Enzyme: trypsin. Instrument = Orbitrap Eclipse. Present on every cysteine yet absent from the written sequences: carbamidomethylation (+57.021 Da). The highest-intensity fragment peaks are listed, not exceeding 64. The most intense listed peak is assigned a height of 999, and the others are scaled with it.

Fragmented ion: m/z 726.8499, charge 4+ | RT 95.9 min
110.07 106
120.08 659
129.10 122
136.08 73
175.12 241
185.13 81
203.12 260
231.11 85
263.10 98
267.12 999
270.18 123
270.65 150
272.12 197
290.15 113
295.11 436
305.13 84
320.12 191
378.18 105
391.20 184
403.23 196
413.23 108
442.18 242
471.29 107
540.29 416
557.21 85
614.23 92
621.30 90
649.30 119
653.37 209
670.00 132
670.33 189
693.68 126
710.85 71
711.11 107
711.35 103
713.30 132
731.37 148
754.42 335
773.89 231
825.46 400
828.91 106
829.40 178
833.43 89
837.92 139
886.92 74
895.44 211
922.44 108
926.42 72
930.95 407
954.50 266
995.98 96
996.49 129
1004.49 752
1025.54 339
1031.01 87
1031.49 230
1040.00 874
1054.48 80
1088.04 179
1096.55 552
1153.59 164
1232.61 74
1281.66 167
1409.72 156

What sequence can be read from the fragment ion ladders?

The uncharged mass of the precursor at m/z 726.8499 (4+) is 2903.370 Da.

The y series goes from the C-terminus, and its starting value is water plus a proton (19.018):
y1 175.12: +156.10 = R
y2 290.15: +115.03 = D
y3 403.23: +113.08 = L/I
y4 540.29: +137.06 = H
y5 653.37: +113.08 = L/I
y6 754.42: +101.05 = T
y7 825.46: +71.04 = A
y8 954.50: +129.04 = E
y9 1025.54: +71.04 = A
y10 1153.59: +128.05 = Q
y11 1281.66: +128.07 = Q
y12 1409.72: +128.06 = Q
Mass difference, last y ion to MH+: 1494.66 = a gap of unknown composition

b series read N-terminus first; origin at a proton (1.007):
b2 295.11: +294.10 = a gap that could be F + M(+15.99), or M + Y
b3 442.18: +147.07 = F
b4 557.21: +115.03 = D
b5 614.23: +57.02 = G
b6 713.30: +99.07 = V

Across the two ladders, b 713.30 to the complement of y 1409.72: 782.37 = a gap of unknown composition

Combined: [294.10 Da]FDGV[782.37 Da]QQQAEATLHLDR. These steps give only the mass of each gap. Leu and Ile weigh the same, so both are written L.

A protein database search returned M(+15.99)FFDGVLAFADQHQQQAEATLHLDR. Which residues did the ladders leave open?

294.10: M(+15.99)F, 294.104 by calculation
782.37: LAFADQH, 782.371 by calculation
Total: 2903.366 Da calculated, 2903.370 Da from the precursor.

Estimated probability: 99%
Identified fragments: 267.12 -> a2, 1040.00 -> y18^2, 1004.49 -> y17^2, 120.08 -> immonium F, 1096.55 -> y19^2, 295.11 -> b2, 540.29 -> y4, 930.95 -> y16^2, 825.46 -> y7, 1025.54 -> y9, 754.42 -> y6, 954.50 -> y8, 442.18 -> b3, 175.12 -> y1, 773.89 -> y13^2, 1031.49 -> y18-NH3^2, 895.44 -> y15^2, 653.37 -> y5, 272.12 -> internal DGV, 403.23 -> y3, 320.12 -> internal FDG, 670.33 -> y17^3 iso1, 1088.04 -> y19-NH3^2, 829.40 -> y14-NH3^2, 1281.66 -> y11, 1153.59 -> y10, 1409.72 -> y12, 270.65 -> y4^2, 731.37 -> y19^3, 837.92 -> y14^2, 670.00 -> y17^3, 713.30 -> b6, 996.49 -> y17-NH3^2 iso1, 693.68 -> y18^3, 270.18 -> internal GVL, 649.30 -> b6-CH4SO, 290.15 -> y2, 922.44 -> y16-NH3^2, 413.23 -> y7^2, 711.11 -> precursor-CH4SO^4 iso1, 110.07 -> immonium H, 828.91 -> y14-H2O^2, 378.18 -> b3-CH4SO, 263.10 -> internal FD, 995.98 -> y17-NH3^2, 614.23 -> b5, 1031.01 -> y18-H2O^2, 557.21 -> b4, 231.11 -> b2-CH4SO, 185.13 -> internal LA, 886.92 -> y15-NH3^2, 710.85 -> precursor-CH4SO^4